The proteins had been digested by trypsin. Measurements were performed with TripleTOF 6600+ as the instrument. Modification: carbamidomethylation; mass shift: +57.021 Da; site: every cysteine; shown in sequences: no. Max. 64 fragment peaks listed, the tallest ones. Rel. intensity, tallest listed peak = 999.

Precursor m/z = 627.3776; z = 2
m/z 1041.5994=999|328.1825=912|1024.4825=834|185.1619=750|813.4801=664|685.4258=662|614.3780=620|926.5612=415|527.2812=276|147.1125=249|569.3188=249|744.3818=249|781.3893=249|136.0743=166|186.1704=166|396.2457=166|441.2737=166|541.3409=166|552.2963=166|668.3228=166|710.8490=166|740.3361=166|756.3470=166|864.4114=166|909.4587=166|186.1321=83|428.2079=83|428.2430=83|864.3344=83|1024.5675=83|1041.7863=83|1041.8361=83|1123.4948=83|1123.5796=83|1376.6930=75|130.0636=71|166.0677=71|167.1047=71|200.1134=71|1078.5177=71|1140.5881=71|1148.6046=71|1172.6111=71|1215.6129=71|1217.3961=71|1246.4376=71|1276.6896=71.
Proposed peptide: VIDLQAPASIVK
Reliability: almost certain
Mods: none
Precursor mass error: +1.2 ppm
Backbone bonds with an ion: 6 of 11
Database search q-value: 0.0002
Measured neutral mass: 1252.741 Da
Order taken from the database: V1-I2, P7-V11
Peak identities:
1041.5994: y10
328.1825: b3
185.1619: a2
813.4801: y8
685.4258: y7
614.3780: y6
926.5612: y9
147.1125: y1
569.3188: b5
441.2737: b4
552.2963: b5-NH3
1024.5675: y10-NH3